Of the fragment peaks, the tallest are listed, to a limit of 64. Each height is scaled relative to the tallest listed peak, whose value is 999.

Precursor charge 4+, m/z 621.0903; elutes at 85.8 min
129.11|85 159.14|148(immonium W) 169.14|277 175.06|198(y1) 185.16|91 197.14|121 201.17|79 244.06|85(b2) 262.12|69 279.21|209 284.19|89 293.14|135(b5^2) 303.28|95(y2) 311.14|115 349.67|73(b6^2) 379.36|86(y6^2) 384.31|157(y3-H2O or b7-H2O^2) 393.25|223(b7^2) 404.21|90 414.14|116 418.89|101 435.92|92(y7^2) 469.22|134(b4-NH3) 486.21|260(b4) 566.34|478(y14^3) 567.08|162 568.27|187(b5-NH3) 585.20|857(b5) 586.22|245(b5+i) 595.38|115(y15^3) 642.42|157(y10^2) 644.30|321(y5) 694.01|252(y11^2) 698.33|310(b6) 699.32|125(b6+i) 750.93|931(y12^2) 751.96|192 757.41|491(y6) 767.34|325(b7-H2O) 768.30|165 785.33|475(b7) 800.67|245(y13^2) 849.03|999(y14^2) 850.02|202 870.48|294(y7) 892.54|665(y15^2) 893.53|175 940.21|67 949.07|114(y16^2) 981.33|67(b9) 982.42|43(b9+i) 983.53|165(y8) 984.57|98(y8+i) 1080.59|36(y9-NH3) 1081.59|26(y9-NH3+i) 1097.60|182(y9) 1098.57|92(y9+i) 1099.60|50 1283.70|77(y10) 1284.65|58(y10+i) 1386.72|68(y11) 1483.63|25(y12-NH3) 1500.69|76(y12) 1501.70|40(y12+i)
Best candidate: KDQNVLSPVNCWNLLLNQVKR
How sure: high
Competing matches: nothing close
Modified residues: none | Bonds covered: 16 of 20 | Source protein: SLIT-ROBO Rho GTPase-activating protein 2 (Srgap2, Q91Z67) | Location: 88-108 | Residues whose order the peaks leave open: K1-D2, Q3-N4, N17-V19

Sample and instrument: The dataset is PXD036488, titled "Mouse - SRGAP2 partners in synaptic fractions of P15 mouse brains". The analysed material came from Mus musculus. Recorded for this sample: strain: Swiss; material: brain synaptic membrane fraction; time: postnatal day 15; extract: co-immunoprecipitation, on-bead tryptic digest. Proteins were cut into peptides with trypsin. Fragmentation was carried out by HCD, with Orbitrap Fusion as the instrument. Fragment masses are of low resolution, good to about 0.5 m/z.